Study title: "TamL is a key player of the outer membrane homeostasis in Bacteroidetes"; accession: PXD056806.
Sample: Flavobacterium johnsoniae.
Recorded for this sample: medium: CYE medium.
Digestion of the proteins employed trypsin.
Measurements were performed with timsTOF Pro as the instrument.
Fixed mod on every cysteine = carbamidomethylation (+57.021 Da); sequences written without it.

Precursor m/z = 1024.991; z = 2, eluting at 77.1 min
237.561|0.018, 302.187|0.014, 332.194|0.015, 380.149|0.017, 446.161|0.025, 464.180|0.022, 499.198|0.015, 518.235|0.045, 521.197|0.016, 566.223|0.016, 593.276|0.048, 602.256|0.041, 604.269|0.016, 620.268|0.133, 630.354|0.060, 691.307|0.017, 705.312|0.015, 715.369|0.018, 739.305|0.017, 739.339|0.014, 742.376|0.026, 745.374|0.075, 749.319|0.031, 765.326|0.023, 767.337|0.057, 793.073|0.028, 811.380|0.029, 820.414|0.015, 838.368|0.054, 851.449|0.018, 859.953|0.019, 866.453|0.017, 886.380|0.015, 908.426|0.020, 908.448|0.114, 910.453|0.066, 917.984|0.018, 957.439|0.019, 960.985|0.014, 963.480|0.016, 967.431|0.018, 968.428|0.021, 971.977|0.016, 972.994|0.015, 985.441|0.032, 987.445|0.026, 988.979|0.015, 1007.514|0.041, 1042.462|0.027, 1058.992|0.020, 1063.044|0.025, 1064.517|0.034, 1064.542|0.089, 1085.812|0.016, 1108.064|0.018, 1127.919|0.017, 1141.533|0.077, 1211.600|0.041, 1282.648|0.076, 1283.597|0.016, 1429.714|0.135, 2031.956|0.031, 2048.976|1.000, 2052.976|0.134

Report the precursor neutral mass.
Neutral mass = 2 × (m/z − 1.00728) = 2047.967 Da.

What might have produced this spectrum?
GSGDFGVFAFGVYN[Deamidated]GQIANK
Estimated confidence: 98%

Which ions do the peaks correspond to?
332.19 y3+
446.16 b5-H2O+
464.18 b5+
521.20 b6+
602.26 b7-H2O+
620.27 b7+
630.35 y6+
715.37 y13++
739.34 a8+
745.37 y7+
749.32 b8-H2O+
767.34 b8+
838.37 b9+
908.45 y8+
967.43 b10-H2O+
968.43 b10-H2O+ 13C
985.44 b10+
1007.51 y9+
1042.46 b11+
1064.54 y10+
1141.53 b12+
1211.60 y11+
1282.65 y12+
1429.71 y13+
2048.98 precursor+

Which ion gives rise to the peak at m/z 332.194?
m/z 332.194 corresponds to y3+, i.e. the last 3 residues (ANK), charge 1+.

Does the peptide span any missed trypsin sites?
Zero.

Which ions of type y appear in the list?
y3, y6, y7, y8, y9, y10, y11, y12 and y13.

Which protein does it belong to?
Phosphate-selective porin O and P (SAMN05444388_11164, A0A1M7EWZ4), residues 224 to 243 (not unique: other genes encoding it, 1).